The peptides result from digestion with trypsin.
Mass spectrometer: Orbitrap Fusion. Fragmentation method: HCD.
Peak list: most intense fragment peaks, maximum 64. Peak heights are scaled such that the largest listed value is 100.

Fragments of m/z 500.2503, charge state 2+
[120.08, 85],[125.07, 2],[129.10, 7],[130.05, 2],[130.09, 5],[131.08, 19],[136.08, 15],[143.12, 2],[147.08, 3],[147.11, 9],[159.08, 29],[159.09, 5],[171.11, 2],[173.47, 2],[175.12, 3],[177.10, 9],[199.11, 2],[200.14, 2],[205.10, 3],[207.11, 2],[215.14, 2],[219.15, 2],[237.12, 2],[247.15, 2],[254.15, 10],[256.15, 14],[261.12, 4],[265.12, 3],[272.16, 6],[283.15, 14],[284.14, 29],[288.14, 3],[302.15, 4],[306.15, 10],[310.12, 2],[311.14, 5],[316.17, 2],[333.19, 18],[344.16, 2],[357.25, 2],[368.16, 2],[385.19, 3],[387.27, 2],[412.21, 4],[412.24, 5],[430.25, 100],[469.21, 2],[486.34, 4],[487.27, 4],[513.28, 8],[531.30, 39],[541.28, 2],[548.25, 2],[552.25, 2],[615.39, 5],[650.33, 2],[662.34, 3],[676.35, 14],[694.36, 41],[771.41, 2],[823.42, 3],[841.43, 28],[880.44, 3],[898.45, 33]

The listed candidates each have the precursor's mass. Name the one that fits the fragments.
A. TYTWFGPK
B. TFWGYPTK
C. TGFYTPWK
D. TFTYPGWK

C, which is TGFYTPWK. b and y ions with a match: 4 for A, 2 for B, 10 for C and 5 for D.

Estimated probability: 99%
Labelled peaks: 120.08 is imm. F, 129.10 is y1-H2O, 130.09 is y1-NH3, 131.08 is a2, 136.08 is imm. Y, 147.11 is y1, 159.08 is b2, 159.09 is imm. W, 171.11 is internal TP-CO, 177.10 is internal GF-CO, 199.11 is internal TP, 205.10 is internal GF, 237.12 is internal YT-CO, 256.15 is internal PW-CO, 265.12 is internal YT, 283.15 is internal FY-CO, 284.14 is internal PW, 288.14 is b3-H2O, 306.15 is b3, 311.14 is internal FY, 316.17 is y2-NH3, 333.19 is y2, 368.16 is internal GFY, 385.19 is internal TPW, 412.21 is y6-H2O++, 412.24 is y3-H2O, 430.25 is y3, 469.21 is b4, 513.28 is y4-H2O, 531.30 is y4, 548.25 is internal YTPW, 552.25 is b5-H2O, 676.35 is y5-H2O, 694.36 is y5, 823.42 is y6-H2O, 841.43 is y6, 880.44 is y7-H2O, 898.45 is y7